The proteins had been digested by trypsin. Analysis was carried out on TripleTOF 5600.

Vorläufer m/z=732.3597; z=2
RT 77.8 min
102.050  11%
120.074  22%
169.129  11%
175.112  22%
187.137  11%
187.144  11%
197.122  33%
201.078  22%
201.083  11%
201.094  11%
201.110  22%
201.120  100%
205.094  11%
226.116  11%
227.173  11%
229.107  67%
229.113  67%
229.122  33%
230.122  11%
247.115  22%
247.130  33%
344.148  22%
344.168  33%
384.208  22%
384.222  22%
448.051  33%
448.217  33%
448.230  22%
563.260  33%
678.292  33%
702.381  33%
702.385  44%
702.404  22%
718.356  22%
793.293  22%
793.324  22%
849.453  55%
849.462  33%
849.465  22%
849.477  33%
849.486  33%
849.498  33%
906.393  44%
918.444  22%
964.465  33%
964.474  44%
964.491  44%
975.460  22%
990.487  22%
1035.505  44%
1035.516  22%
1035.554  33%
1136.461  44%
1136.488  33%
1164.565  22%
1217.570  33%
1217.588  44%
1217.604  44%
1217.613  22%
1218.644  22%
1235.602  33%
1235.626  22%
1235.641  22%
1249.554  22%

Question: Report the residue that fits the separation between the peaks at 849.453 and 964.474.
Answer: The observed gap, 115.021, agrees with the residue mass of aspartate (D), 115.027.

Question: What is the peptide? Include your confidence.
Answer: DIAEADFGRLEID
Assignment confidence: almost certain, 99%

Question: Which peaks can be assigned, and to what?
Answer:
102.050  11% n/a
120.074  22% n/a
169.129  11% n/a
175.112  22% n/a
187.137  11% n/a
187.144  11% n/a
197.122  33% n/a
201.078  22% n/a
201.083  11% n/a
201.094  11% n/a
201.110  22% n/a
201.120  100% n/a
205.094  11% n/a
226.116  11% n/a
227.173  11% n/a
229.107  67% n/a
229.113  67% n/a
229.122  33% b2
230.122  11% n/a
247.115  22% n/a
247.130  33% y2
344.148  22% n/a
344.168  33% n/a
384.208  22% n/a
384.222  22% n/a
448.051  33% n/a
448.217  33% n/a
448.230  22% n/a
563.260  33% n/a
678.292  33% n/a
702.381  33% y6
702.385  44% n/a
702.404  22% n/a
718.356  22% n/a
793.293  22% n/a
793.324  22% n/a
849.453  55% y7
849.462  33% n/a
849.465  22% n/a
849.477  33% n/a
849.486  33% n/a
849.498  33% n/a
906.393  44% n/a
918.444  22% n/a
964.465  33% n/a
964.474  44% y8
964.491  44% n/a
975.460  22% b9
990.487  22% n/a
1035.505  44% n/a
1035.516  22% y9
1035.554  33% n/a
1136.461  44% n/a
1136.488  33% n/a
1164.565  22% y10
1217.570  33% n/a
1217.588  44% b11
1217.604  44% n/a
1217.613  22% n/a
1218.644  22% n/a
1235.602  33% y11
1235.626  22% n/a
1235.641  22% n/a
1249.554  22% n/a

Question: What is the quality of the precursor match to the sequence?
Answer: +7.4 ppm, based on a calculated m/z of 732.3543.

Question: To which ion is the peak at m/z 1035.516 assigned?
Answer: The ion y9 gives the peak at m/z 1035.516; it corresponds to the last 9 residues (ADFGRLEID), charge 1+.

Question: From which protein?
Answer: Adenosylhomocysteinase (CHLRE_03g204250v5, A8IXE0), residues 17 to 29.

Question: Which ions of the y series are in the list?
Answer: y2, y6, y7, y8, y9, y10 and y11.